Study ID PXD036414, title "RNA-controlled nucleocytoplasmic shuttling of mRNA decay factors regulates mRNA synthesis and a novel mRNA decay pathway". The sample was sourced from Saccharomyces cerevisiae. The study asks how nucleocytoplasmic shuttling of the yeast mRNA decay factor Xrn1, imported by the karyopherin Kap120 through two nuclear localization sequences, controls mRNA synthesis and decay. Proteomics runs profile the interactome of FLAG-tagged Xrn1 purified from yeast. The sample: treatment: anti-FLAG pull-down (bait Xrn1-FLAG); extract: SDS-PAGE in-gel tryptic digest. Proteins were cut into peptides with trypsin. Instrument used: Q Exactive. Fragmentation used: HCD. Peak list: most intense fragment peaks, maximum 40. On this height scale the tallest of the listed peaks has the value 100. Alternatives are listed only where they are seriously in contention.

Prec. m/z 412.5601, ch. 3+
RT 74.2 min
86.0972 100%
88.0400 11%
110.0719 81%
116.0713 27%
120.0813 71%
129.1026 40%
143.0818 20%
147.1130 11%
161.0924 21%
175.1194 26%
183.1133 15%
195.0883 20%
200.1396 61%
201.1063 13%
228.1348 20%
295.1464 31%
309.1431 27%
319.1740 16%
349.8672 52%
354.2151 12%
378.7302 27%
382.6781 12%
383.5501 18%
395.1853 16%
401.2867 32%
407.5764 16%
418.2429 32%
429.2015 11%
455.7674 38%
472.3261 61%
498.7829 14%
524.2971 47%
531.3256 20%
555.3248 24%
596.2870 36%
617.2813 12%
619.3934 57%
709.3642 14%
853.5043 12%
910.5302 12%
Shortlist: {"STHGPHFALLR": 0.99}
Modified residues: none
Formula: C56H86N18O14
Theoretical neutral mass: 1234.6571 Da
Mass error: +1.1 ppm
Bonds covered: 9 of 10
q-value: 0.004
Organism: Saccharomyces cerevisiae
Residues whose order the peaks leave open: none
Fragment matches:
86.0972: imm(L/I)
110.0719: imm(H)
120.0813: imm(F)
472.3261: y4
619.3934: y5
349.8672: y9+++
524.2971: y9++
455.7674: y8++
401.2867: y3
309.1431: b6++
378.7302: y6++
175.1194: y1
161.0924: a2
195.0883: HG internal
383.5501: y10+++
382.6781: b7++
617.2813: b6
910.5302: y8
853.5043: y7
429.2015: HGPH internal